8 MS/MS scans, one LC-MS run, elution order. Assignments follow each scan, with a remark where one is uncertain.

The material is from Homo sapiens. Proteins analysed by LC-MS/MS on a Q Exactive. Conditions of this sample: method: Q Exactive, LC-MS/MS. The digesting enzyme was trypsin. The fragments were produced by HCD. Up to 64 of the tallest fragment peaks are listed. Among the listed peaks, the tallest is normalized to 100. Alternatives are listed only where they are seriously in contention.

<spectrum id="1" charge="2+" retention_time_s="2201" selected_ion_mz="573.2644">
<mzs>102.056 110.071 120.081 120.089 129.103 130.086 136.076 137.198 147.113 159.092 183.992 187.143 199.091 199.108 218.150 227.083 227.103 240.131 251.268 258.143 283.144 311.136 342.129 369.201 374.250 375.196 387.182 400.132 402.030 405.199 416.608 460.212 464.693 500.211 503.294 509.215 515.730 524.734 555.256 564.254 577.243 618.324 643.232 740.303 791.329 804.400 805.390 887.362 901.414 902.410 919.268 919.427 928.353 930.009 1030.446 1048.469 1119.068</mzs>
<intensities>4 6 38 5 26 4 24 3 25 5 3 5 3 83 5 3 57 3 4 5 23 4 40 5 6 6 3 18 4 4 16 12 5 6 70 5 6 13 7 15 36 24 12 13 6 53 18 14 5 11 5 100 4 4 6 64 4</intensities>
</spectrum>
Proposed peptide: PEDWDERAK 99%
Intensity explained: 67%; Protein's organism: Homo sapiens; Measured neutral mass: 1144.514 Da
Fragment ions: 919.427: y7+, 199.108: a2+, 503.294: y4+, 1048.469: y8+, 227.103: b2+, 804.400: y6+, 342.129: b3+, 129.103: y1-H2O+, 147.113: y1+, 618.324: y5+, 564.254: precursor-H2O++, 524.734: y8++, 643.232: b5+, 460.212: y7++, 500.211: b8++, 515.730: y8-H2O++, 374.250: y3+, 464.693: b7++, 901.414: y7-H2O+, 218.150: y2+, 159.092: immonium W, 130.086: y1-NH3+, 102.056: immonium E

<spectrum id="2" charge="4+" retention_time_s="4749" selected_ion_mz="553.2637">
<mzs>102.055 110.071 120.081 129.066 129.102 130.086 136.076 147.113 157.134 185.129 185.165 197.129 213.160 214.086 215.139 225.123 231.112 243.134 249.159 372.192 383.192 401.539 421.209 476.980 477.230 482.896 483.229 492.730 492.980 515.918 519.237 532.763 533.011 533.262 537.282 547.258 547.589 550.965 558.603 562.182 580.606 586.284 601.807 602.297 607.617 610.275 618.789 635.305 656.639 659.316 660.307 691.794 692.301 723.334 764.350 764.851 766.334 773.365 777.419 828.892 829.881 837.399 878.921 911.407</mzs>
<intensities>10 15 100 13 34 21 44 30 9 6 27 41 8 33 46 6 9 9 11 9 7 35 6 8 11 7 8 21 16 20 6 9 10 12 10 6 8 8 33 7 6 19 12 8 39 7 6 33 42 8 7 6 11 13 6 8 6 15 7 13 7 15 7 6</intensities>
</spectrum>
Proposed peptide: EIFM[Oxidation]QVEDERRHADQYK 99%
Intensity explained: 59%; Protein's organism: Homo sapiens; Measured neutral mass: 2209.026 Da
Fragment ions: 120.081: immonium F, 215.139: a2+, 136.076: immonium Y, 656.639: y15+++, 607.617: y14+++, 401.539: y9+++, 129.102: y1-H2O+, 558.603: y13+++, 147.113: y1+, 492.730: y15++++, 130.086: y1-NH3+, 515.918: y12+++, 492.980: y15++++ iso1, 837.399: y13++, 110.071: immonium H, 828.892: y13-NH3++, 601.807: y9++, 102.055: a1+, 537.282: y8++, 372.192: b3-H2O+, 243.134: b2+, 659.316: y10++, 483.229: y11+++ iso1, 482.896: y11+++, 225.123: b2-H2O+, 421.209: y3-NH3+

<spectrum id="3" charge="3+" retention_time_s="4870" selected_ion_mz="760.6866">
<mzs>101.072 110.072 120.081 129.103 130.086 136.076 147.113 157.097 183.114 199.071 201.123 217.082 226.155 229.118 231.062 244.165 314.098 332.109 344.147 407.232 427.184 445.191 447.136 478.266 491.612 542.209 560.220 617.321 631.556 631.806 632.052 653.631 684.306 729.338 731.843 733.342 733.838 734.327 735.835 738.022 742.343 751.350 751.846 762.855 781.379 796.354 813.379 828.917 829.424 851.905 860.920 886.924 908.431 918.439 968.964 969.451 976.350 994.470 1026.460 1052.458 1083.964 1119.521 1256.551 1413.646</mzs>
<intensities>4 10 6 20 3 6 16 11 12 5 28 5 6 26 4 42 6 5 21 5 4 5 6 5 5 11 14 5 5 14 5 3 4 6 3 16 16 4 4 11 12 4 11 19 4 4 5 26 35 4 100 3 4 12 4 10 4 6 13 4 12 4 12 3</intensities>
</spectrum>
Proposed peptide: LDDTDPVPRGAGSAM[Oxidation]STDAYPK 99%
Intensity explained: 68%; Protein's organism: Homo sapiens; Measured neutral mass: 2279.038 Da
Fragment ions: 860.920: y17++, 244.165: y2+, 829.424: y17-CH4SO++ iso1, 201.123: a2+, 229.118: b2+, 828.917: y17-CH4SO++, 344.147: b3+, 129.103: y1-H2O+, 762.855: y15++, 147.113: y1+, 560.220: b5+, 1026.460: y20++, 1083.964: y21++, 918.439: y18++, 542.209: b5-H2O+, 314.098: int DDT-H2O, 136.076: immonium Y, 226.155: y2-H2O+, 994.470: y20-CH4SO++, 447.136: int DDTD, 332.109: int DDT, 217.082: int DT, 199.071: int DT-H2O, 478.266: y4+, 445.191: b4+, 407.232: y3+, 427.184: b4-H2O+, 851.905: y17-H2O++, 231.062: int DD, 781.379: y7+, 1119.521: b11-H2O+, 968.964: y19++, 130.086: y1-NH3+

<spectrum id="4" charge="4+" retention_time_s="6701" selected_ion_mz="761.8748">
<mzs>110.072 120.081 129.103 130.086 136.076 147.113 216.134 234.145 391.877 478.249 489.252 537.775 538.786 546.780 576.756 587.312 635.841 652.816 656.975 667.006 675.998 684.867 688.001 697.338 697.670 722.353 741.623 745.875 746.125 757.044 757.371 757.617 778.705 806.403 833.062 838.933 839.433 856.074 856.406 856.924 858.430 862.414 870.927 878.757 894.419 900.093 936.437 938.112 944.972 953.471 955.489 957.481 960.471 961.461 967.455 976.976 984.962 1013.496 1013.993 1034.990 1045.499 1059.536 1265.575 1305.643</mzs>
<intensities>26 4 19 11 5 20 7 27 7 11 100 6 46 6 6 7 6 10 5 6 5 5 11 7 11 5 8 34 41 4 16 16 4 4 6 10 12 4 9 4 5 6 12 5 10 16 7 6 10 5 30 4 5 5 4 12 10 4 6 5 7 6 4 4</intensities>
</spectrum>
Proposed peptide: IWRRSYDVPPPPM[Oxidation]EPDHPFYSNISK 99%
Intensity explained: 79%; Measured neutral mass: 3043.470 Da
Fragment ions: 489.252: b7++, 538.786: b8++, 746.125: precursor-CH4SO++++ iso1, 745.875: precursor-CH4SO++++, 955.489: y8+, 234.145: y2+, 110.072: immonium H, 147.113: y1+, 129.103: y1-H2O+, 757.371: precursor-H2O++++, 757.617: precursor-NH3++++, 900.093: b22+++, 870.927: b14++, 976.976: b16++, 697.670: b17+++ iso1, 478.249: y8++, 130.086: y1-NH3+, 984.962: y17++, 652.816: y11++, 391.877: b9+++, 216.134: y2-H2O+, 1045.499: b17++, 936.437: y16++, 587.312: b9++, 697.338: b17+++, 862.414: b14-NH3++, 1059.536: b8-NH3+, 537.775: y9-H2O++, 635.841: b10++, 546.780: y9++, 833.062: b20+++, 136.076: immonium Y, 960.471: b7-NH3+, 858.430: y7+, 722.353: int PFYSNI, 656.975: y17+++, 778.705: b19+++, 806.403: b13++, 120.081: immonium F

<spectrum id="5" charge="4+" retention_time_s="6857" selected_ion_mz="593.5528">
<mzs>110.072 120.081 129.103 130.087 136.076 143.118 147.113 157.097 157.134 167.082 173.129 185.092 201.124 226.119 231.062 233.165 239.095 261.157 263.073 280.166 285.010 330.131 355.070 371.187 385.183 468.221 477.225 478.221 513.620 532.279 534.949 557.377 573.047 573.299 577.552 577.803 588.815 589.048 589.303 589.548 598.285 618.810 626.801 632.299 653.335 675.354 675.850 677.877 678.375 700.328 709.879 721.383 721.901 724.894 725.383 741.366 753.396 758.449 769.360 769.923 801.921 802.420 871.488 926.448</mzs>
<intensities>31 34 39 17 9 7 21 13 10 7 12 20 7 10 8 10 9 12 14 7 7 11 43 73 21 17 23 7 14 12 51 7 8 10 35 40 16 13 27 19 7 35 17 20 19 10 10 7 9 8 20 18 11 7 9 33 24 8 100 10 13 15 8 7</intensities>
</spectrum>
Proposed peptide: ALRMC[Carbamidomethyl]HPSIEGFTPRLPM[Oxidation]NK 99%
Intensity explained: 66%; Protein's organism: Homo sapiens; Measured neutral mass: 2370.182 Da
Fragment ions: 769.360: b6+, 534.949: y14+++, 577.803: precursor-CH4SO++++ iso1, 129.103: y1-H2O+, 577.552: precursor-CH4SO++++, 120.081: immonium F, 741.366: a6+, 110.072: immonium H, 589.303: precursor-NH3++++, 753.396: y13++, 477.225: b8++, 385.183: b6++, 147.113: y1+, 185.092: int PS, 709.879: y12++, 632.299: b5+, 653.335: y11++, 468.221: b8-H2O++, 626.801: b11++, 130.087: y1-NH3+, 588.815: y10++, 802.420: y14++ iso1, 157.097: int PS-CO, 801.921: y14++, 589.048: precursor-H2O++++, 261.157: y2+, 173.129: int SI-CO, 769.923: y14-CH4SO++, 157.134: a2+, 678.375: y12-CH4SO++ iso1, 871.488: y7+, 700.328: b12++, 677.877: y12-CH4SO++, 201.124: int SI, 167.082: int PS-H2O, 598.285: b10++

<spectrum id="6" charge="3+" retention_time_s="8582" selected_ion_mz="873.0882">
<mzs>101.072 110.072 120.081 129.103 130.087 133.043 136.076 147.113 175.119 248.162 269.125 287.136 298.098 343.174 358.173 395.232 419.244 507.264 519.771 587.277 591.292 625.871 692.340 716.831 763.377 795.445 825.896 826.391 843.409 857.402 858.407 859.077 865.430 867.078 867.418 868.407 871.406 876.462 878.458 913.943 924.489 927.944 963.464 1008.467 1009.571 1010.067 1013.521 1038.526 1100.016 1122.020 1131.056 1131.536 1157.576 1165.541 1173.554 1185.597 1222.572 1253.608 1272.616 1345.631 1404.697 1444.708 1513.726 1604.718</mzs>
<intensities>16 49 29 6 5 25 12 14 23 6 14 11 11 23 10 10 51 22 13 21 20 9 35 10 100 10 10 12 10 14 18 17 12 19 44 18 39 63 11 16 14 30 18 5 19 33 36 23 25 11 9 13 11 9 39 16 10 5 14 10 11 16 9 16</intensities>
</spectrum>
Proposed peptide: GTQAPRLAENFC[Carbamidomethyl]VC[Carbamidomethyl]HLATGDMLR 99%
Intensity explained: 72%; Protein's organism: Homo sapiens; Measured neutral mass: 2616.243 Da
Fragment ions: 763.377: y7+, 876.462: y8+, 419.244: y3+, 110.072: immonium H, 867.418: precursor-NH3+++, 871.406: b15++, 1173.554: y10+, 1013.521: y9+, 692.340: y6+, 927.944: b16++, 120.081: immonium F, 133.043: immonium C(cam), 1100.016: b20++, 175.119: y1+, 1038.526: b10+, 507.264: y9++, 587.277: y10++, 591.292: y5+, 867.078: precursor-H2O+++, 963.464: b17++, 1604.718: b14+, 1444.708: b13+, 101.072: immonium Q, 1185.597: b11+, 1272.616: y11+, 924.489: b9+, 269.125: b3-H2O+, 519.771: b10++, 1122.020: y19-NH3++, 298.098: int C[Carbamidomethyl]H, 287.136: b3+, 1345.631: b12+, 358.173: b4+, 716.831: y12++, 795.445: b8+, 1165.541: b21++

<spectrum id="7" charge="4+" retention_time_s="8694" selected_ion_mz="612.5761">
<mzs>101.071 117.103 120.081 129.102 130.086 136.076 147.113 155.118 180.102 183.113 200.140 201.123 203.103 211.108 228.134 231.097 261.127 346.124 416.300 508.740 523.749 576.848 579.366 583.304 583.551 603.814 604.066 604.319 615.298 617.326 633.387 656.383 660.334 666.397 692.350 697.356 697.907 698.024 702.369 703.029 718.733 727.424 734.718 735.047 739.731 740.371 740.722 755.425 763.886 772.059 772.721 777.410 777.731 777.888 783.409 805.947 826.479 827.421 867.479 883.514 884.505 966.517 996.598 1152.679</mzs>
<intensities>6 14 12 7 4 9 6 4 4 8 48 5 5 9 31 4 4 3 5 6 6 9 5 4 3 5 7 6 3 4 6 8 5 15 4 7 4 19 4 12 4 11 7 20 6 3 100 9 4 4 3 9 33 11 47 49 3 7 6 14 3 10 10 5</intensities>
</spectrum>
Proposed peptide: VQLQEAERRWEEVQSYIRK 99%
Intensity explained: 46%; Protein's organism: Homo sapiens; Measured neutral mass: 2446.275 Da
Fragment ions: 740.722: y17+++, 200.140: a2+, 783.409: y18+++, 228.134: b2+, 666.397: y5+, 703.029: y16+++, 777.888: b12++, 136.076: immonium Y, 211.108: b2-NH3+, 827.421: b13++, 129.102: y1-H2O+, 147.113: y1+, 101.071: immonium Q, 416.300: y3+, 579.366: y4+, 617.326: y14+++, 130.086: y1-NH3+
Apparently also in the isolation window: NITDELGVLGVAGPQARK [z=3] - 656.383: y6+, 727.424: y7+, 883.514: y9+, 996.598: y10+, 1152.679: y12+

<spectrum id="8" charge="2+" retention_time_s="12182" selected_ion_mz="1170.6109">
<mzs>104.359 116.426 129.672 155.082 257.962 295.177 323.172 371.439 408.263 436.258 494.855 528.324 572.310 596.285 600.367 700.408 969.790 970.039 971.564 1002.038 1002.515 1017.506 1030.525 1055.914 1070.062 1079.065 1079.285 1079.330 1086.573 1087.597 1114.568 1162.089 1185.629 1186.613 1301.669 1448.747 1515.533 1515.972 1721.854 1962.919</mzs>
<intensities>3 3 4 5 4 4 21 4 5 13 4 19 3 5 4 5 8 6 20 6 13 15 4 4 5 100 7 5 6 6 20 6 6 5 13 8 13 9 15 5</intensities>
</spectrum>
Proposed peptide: [Acetyl]-AAPGPALC[Carbamidomethyl]LFDVDGTLTAPRQK 60%
Measured neutral mass: 2339.207 Da
Fragment ions: 971.564: y9+, 528.324: y4+, 1086.573: y10+, 1162.089: precursor-NH3++, 700.408: y6+, 1070.062: y20-NH3++